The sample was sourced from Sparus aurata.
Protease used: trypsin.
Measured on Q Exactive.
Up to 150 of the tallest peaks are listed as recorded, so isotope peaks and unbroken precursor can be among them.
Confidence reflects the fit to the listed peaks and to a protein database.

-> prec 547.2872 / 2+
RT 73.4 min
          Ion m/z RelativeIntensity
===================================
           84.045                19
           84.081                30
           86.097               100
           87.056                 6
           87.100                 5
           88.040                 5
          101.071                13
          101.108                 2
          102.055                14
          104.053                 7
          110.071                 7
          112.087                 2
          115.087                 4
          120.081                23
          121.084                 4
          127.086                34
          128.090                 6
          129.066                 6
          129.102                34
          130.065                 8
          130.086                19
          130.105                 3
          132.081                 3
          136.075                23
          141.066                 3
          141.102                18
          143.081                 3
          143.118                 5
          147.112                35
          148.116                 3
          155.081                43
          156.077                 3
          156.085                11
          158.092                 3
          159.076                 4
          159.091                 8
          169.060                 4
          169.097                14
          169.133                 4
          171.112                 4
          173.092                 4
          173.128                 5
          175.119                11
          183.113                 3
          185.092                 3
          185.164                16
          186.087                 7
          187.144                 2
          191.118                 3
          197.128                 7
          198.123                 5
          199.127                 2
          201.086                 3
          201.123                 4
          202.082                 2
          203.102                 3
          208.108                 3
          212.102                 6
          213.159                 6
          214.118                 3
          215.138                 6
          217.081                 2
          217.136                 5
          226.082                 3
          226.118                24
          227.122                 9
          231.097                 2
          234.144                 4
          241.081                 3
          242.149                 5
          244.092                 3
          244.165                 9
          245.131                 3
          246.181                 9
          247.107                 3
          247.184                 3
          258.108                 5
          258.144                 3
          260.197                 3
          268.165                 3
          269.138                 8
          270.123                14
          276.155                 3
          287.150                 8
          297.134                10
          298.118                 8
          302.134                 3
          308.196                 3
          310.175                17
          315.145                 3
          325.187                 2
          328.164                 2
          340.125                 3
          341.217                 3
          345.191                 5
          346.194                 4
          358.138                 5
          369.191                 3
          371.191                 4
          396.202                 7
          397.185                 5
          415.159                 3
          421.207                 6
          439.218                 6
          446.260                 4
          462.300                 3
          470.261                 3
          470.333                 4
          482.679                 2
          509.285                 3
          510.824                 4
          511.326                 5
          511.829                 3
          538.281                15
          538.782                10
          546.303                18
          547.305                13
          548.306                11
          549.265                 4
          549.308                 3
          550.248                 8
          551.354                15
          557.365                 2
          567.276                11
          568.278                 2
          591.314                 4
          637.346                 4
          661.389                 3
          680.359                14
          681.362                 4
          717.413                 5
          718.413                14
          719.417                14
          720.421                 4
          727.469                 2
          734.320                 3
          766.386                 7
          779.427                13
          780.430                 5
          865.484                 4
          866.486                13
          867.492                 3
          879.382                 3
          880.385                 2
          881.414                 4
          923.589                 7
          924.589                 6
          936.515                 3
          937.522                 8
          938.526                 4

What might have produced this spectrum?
{"QWVIQEYK": "confident"}

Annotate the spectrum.
  147.112 y1
  310.175 y2
  439.218 y3
  567.276 y4
  680.359 y5
  779.427 y6
  315.145 b2
  129.102 y1-H2O
  130.086 y1-NH3
  421.207 y3-H2O
  549.265 y4-H2O
  550.248 y4-NH3
  297.134 b2-H2O
  298.118 b2-NH3
  396.202 b3-H2O
  397.185 b3-NH3
  509.285 b4-H2O
  637.346 b5-H2O
  766.386 b6-H2O
  101.071 a1
  287.150 a2
  538.281 p-H2O(2+)
  341.217 int VIQ
  371.191 int IQE
  470.261 int VIQE
  84.045 immonium E-H2O
  84.081 immonium K-NH3
  86.097 immonium L/I
  101.108 immonium K
  102.055 immonium E
  136.075 immonium Y
  159.091 immonium W
  87.100 immonium L/I 13C
  130.105 y1-H2O 13C
  148.116 y1 13C
  538.782 p-H2O(2+) 13C
  568.278 y4 13C
  681.362 y5 13C
  780.430 y6 13C

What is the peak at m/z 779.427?
m/z 779.427 is identified as y6, representing the last 6 residues (VIQEYK), charge 1+.

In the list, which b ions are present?
b2.

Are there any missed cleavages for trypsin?
None were missed.